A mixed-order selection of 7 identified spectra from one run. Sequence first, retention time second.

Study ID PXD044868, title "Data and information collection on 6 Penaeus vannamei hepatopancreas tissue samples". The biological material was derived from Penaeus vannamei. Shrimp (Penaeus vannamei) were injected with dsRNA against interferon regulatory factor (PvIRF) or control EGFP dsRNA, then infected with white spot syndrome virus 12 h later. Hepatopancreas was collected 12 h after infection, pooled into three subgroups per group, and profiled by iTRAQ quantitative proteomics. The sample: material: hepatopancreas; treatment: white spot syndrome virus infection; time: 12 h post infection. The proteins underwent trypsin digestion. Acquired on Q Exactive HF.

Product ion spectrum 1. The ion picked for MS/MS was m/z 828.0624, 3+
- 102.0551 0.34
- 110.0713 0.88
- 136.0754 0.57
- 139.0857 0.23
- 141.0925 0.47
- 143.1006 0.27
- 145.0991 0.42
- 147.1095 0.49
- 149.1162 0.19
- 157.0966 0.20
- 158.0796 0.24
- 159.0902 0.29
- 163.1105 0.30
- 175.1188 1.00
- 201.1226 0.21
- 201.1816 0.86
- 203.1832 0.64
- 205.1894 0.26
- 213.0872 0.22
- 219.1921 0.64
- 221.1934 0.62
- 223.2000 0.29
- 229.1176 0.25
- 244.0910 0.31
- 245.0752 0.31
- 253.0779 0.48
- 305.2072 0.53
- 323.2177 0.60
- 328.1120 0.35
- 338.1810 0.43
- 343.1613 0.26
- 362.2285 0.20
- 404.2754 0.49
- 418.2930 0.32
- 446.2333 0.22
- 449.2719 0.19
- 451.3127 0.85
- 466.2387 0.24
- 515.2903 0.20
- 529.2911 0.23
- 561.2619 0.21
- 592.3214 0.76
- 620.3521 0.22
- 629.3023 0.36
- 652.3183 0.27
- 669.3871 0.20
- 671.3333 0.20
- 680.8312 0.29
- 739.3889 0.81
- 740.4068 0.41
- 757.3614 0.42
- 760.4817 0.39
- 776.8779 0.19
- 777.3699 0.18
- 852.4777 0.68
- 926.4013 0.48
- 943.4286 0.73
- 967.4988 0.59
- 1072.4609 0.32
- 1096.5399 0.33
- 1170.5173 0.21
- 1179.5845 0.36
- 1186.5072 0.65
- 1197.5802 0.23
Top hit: [+304.2054]-GTEFLDETVNEGEQYQYR (prob. 99%)
Assignments: 175.1188 y(1), 739.3889 b(4), 592.3214 b(3), 943.4286 y(7), 852.4777 b(5), 1186.5072 y(9), 967.4988 b(6), 136.0754 immonium Y, 926.4013 y(7)-NH3, 338.1810 y(2), 757.3614 y(5), 629.3023 y(4), 1179.5845 b(8)-H2O, 102.0551 immonium E, 1096.5399 b(7), 1072.4609 y(8), 343.1613 int VNE, 466.2387 y(3), 1197.5802 b(8), 362.2285 b(1)
RT: 45.6 min

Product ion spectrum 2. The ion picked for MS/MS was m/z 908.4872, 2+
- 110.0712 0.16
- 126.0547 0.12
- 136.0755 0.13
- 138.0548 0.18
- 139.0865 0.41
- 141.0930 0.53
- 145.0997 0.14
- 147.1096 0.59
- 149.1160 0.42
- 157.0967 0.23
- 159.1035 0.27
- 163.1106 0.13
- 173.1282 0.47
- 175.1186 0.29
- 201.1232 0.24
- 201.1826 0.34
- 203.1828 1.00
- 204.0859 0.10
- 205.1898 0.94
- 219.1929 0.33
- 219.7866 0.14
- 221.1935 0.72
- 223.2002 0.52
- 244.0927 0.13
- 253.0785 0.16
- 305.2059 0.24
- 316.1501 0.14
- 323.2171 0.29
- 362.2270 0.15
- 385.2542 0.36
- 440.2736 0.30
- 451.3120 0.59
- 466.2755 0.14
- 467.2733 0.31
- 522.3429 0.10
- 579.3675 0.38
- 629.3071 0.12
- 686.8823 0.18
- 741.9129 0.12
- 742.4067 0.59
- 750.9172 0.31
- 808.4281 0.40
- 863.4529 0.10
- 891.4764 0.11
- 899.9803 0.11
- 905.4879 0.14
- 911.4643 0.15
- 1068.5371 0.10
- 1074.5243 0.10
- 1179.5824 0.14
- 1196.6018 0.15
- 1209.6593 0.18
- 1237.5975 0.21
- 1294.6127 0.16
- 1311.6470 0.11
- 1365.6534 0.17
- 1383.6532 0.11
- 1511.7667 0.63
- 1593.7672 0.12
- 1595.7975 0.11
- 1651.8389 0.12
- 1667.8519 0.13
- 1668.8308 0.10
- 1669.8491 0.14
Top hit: [+304.2054]-TVDQYYYGAK[+304.2054] (prob. 99%)
Assignments: 451.3120 y(1), 579.3675 y(3), 305.2059 whole tag, 1237.5975 b(7), 1365.6534 b(9), 1294.6127 b(8), 911.4643 b(5), 1196.6018 y(7), 905.4879 y(5), 1179.5824 y(7)-NH3, 136.0755 immonium Y, 899.9803 precursor-NH3 2+, 1311.6470 y(8), 1068.5371 y(6), 1074.5243 b(6), 522.3429 y(2)
RT: 28.6 min

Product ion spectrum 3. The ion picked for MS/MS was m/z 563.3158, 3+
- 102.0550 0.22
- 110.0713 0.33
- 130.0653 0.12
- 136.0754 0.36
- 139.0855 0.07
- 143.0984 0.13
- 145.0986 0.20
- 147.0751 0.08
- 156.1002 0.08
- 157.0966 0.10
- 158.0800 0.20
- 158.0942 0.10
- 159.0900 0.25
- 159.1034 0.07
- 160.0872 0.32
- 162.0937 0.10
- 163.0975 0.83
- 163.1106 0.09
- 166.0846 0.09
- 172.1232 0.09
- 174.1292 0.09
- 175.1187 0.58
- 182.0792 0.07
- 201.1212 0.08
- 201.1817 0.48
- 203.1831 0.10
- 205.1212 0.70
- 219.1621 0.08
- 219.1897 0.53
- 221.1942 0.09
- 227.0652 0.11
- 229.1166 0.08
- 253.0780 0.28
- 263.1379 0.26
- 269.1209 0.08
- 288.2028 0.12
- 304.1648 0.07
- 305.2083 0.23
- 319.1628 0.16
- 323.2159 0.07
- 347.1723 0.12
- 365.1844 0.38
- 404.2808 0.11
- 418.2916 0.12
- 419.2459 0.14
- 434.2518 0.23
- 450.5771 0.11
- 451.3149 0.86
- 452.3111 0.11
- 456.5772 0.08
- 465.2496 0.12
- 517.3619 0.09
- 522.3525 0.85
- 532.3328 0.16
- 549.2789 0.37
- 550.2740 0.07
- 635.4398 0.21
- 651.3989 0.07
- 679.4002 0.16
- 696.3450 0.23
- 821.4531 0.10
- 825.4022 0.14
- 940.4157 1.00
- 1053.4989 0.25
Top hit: [+304.2054]-EDFEDLLAK[+304.2054] (prob. 99%)
Assignments: 940.4157 b(5), 451.3149 y(1), 522.3525 y(2), 549.2789 b(2), 1053.4989 b(6), 434.2518 b(1), 305.2083 whole tag, 696.3450 b(3), 102.0550 immonium E, 635.4398 y(3)
RT: 47.4 min

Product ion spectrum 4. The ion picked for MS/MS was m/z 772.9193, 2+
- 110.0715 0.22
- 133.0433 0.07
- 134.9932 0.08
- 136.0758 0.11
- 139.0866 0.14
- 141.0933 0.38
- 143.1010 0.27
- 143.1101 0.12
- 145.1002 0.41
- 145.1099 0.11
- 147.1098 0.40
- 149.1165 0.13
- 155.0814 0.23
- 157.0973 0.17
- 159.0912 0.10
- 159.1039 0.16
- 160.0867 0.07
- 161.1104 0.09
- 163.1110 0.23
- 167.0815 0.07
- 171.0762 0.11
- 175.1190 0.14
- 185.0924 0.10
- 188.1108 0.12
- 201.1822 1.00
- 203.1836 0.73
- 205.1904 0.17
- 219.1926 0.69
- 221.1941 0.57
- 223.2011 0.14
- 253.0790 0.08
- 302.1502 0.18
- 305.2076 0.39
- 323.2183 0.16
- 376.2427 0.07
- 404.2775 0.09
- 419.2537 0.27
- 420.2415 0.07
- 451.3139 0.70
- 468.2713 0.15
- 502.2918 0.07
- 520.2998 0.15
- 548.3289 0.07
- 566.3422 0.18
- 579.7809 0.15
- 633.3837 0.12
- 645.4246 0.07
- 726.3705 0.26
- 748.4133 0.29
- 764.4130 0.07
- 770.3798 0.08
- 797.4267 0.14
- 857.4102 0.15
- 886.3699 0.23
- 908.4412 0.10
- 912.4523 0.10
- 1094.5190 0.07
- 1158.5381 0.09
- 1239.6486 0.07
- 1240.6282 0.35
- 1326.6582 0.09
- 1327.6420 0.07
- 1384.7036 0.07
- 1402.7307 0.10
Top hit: [+304.2054]-NTIDC[+57.0215]WK[+304.2054] (prob. 99%)
Assignments: 451.3139 y(1), 748.4133 b(4), 419.2537 b(1), 520.2998 b(2), 797.4267 y(3), 633.3837 b(3), 159.0912 immonium W, 908.4412 b(5), 912.4523 y(4), 133.0433 immonium C(cam), 1094.5190 b(6), 502.2918 b(2)-H2O
RT: 33.5 min

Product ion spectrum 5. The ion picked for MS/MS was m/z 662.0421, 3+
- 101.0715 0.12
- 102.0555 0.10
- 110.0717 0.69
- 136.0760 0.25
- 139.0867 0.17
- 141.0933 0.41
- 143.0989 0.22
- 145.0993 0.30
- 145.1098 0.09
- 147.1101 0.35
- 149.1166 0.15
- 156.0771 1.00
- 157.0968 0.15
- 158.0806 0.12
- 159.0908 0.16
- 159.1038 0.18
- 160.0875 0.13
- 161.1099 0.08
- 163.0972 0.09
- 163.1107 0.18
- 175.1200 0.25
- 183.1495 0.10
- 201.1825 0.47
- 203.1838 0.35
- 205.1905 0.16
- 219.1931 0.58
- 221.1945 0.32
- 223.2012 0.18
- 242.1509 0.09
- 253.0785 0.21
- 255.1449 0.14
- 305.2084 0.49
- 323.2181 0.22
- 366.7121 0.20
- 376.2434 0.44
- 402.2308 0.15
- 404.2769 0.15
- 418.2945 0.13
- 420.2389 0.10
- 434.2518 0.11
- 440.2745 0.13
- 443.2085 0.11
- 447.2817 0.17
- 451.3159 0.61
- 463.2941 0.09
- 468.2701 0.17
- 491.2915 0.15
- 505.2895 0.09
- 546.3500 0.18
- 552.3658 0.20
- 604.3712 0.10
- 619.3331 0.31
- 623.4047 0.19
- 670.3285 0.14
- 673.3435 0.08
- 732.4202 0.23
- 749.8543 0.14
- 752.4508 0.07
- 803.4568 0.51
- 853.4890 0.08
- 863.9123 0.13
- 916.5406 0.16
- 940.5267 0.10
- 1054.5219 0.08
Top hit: [+304.2054]-EANLALQSTEATK[+304.2054] (prob. 99%)
Assignments: 451.3159 y(1), 803.4568 b(5), 619.3331 b(3), 732.4202 b(4), 552.3658 y(2), 623.4047 y(3), 916.5406 b(6), 101.0715 immonium Q, 434.2518 b(1), 940.5267 y(6), 102.0555 immonium E, 505.2895 b(2), 853.4890 y(5), 752.4508 y(4)
RT: 32.6 min

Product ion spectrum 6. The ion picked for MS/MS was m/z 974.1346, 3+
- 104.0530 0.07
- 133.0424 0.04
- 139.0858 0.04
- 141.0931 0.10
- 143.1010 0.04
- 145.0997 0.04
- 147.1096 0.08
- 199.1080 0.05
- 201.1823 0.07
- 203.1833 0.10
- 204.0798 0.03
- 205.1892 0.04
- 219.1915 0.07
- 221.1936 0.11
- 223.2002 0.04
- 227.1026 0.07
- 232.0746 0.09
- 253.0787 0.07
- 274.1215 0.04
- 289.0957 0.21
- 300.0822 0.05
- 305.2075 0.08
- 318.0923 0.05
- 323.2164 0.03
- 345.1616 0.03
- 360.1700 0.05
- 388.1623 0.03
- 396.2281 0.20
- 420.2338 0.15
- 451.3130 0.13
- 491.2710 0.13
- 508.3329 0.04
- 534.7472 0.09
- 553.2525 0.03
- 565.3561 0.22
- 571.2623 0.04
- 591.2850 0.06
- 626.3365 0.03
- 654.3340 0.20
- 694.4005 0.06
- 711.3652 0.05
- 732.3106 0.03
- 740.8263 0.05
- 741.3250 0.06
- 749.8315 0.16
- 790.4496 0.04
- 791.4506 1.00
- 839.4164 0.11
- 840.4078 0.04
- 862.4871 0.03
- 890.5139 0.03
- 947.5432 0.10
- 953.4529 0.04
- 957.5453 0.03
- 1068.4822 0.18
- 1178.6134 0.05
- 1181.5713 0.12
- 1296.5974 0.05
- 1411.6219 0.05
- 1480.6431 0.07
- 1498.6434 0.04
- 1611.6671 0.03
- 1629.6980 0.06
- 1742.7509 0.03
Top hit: [+304.2054]-DAYGQNDIDDSMIC[+57.0215]AGVPEGGK[+304.2054] (prob. 99%)
Assignments: 791.4506 y(5), 565.3561 y(3), 289.0957 int C[+57.0215]AG, 396.2281 y(5) 2+, 654.3340 b(3), 1068.4822 b(7), 420.2338 b(1), 491.2710 b(2), 451.3130 y(1), 1181.5713 b(8), 839.4164 b(5), 947.5432 y(7), 232.0746 int C[+57.0215]A, 305.2075 whole tag, 104.0530 immonium M, 1480.6431 b(11)-H2O, 227.1026 int PE, 694.4005 y(4), 1629.6980 b(12), 1296.5974 b(9), 1411.6219 b(10), 199.1080 int PE-CO, 318.0923 int DDS, 1178.6134 y(9), 300.0822 int DDS-H2O, 711.3652 b(4), 1498.6434 b(11), 133.0424 immonium C(cam), 274.1215 int IC[+57.0215], 953.4529 b(6), 508.3329 y(2), 204.0798 int C[+57.0215]A-CO, 1611.6671 b(12)-H2O, 388.1623 int C[+57.0215]AGV, 1742.7509 b(13), 890.5139 y(6), 626.3365 a(3)
RT: 39.9 min

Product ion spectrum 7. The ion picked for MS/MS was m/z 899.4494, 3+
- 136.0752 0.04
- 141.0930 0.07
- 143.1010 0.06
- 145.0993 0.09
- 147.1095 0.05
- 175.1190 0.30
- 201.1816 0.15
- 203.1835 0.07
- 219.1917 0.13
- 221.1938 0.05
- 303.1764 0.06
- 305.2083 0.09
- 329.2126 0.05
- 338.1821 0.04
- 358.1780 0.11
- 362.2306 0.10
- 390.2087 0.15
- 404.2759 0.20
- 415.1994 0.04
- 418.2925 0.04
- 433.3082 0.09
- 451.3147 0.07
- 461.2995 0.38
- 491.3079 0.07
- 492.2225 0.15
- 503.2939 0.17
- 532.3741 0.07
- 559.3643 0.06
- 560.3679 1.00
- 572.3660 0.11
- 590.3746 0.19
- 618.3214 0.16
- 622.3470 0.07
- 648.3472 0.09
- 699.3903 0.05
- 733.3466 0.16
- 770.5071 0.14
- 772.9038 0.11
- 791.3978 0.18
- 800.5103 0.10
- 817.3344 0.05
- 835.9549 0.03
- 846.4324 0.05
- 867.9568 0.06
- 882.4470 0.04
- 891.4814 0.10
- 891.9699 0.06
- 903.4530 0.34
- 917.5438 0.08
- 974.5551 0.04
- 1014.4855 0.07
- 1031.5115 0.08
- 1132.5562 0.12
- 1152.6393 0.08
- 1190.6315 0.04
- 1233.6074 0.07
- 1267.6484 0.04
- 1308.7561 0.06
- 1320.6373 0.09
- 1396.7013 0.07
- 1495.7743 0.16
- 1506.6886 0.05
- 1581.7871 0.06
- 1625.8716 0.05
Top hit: [+304.2054]-GVVPLM[+15.9949]GSEGESTTQGLDDLSQR (prob. 99%)
Assignments: 560.3679 b(3), 461.2995 b(2), 903.4530 y(8), 175.1190 y(1), 503.2939 y(4), 618.3214 y(5), 733.3466 y(6), 390.2087 y(3), 770.5071 b(5), 1132.5562 y(10), 358.1780 int PLM[+15.9949], 362.2306 b(1), 1320.6373 y(12), 433.3082 a(2), 917.5438 b(6), 1031.5115 y(9), 1014.4855 y(9)-NH3, 532.3741 a(3), 1233.6074 y(11), 303.1764 y(2), 846.4324 y(7), 1506.6886 y(14), 1190.6315 b(9), 415.1994 y(7)-NH3 2+, 974.5551 b(7)
RT: 40.5 min